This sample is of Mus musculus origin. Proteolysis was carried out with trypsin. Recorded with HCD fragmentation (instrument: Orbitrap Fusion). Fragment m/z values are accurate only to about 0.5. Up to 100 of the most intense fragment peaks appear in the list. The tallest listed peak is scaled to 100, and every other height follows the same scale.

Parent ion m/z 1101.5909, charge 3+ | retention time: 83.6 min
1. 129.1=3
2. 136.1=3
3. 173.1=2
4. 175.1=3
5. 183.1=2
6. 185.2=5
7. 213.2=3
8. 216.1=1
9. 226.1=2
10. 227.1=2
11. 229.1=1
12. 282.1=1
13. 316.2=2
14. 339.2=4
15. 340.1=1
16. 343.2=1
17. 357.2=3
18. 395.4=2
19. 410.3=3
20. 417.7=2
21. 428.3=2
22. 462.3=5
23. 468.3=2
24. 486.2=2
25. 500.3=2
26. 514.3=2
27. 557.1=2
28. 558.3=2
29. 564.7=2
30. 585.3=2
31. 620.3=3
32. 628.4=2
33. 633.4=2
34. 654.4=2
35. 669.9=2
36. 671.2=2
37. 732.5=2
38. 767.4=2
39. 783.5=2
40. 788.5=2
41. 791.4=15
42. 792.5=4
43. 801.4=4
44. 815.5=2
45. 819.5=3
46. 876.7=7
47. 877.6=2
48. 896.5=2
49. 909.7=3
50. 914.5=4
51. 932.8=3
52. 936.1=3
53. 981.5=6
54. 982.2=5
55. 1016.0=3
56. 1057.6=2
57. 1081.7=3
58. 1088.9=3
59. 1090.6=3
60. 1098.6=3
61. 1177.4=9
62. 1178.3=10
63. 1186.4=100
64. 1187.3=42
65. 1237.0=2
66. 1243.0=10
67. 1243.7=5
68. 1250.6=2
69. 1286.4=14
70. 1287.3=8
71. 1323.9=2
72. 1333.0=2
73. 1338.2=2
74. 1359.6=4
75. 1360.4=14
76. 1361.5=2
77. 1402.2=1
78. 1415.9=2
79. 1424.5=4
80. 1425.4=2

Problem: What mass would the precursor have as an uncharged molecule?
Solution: The neutral mass is 3301.751 Da, from (m/z − 1.00728) × 3.

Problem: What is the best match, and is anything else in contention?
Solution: VLGSVEFSLPPSQPLPAGTSPIHTSLLDMRR (0.98)

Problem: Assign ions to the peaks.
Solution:
mz,ion
175.1,y1
462.3,y3
669.9,y11(2+)
876.7,y16(2+)
981.5,y18(2+)
1186.4,y22(2+)
1243.0,y23(2+)
1286.4,y24(2+)
1359.6,y25(2+)
1424.5,y26(2+)
213.2,b2
357.2,b4
585.3,b6
819.5,b8
1250.6,b25(2+)
1177.4,y22-H2O(2+)
339.2,b4-H2O
801.4,b8-H2O
914.5,b9-H2O
185.2,a2
1098.6,a11
791.4,y22(3+) or a8

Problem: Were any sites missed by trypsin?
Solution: 1 missed: after R30.

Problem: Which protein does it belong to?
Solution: Sickle tail protein (Skt, A2AQ25), residues 621 to 651; it is shared, with other genes numbering 1.

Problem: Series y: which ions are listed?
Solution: y1, y3, y11, y16, y18, y22, y23, y24, y25 and y26.